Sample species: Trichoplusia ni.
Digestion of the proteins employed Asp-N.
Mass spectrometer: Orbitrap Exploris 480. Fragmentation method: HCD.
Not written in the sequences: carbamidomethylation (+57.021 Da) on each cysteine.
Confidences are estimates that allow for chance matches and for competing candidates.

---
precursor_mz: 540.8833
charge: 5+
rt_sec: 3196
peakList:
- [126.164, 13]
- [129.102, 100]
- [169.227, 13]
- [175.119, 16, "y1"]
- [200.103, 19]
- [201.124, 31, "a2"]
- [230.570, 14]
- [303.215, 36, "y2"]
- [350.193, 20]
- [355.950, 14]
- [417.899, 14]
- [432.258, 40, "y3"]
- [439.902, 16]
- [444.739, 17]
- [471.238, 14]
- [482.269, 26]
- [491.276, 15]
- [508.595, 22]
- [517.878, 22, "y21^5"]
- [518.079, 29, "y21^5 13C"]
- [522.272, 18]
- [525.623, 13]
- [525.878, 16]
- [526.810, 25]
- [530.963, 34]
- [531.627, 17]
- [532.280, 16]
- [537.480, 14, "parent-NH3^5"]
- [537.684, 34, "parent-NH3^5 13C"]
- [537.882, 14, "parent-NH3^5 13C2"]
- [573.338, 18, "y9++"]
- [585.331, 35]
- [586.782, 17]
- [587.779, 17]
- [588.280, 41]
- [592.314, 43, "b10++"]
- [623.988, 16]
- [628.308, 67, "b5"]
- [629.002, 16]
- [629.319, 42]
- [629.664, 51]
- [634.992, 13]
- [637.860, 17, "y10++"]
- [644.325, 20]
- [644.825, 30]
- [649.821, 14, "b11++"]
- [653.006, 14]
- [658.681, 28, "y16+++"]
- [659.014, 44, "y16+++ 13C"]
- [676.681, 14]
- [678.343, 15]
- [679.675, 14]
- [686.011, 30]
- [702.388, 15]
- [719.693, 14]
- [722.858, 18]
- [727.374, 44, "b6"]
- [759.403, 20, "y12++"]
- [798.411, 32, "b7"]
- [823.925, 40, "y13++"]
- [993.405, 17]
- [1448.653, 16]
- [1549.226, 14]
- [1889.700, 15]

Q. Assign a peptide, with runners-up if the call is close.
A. DLRENVAQKEDQEERITTLEKR
P(correct): 0.99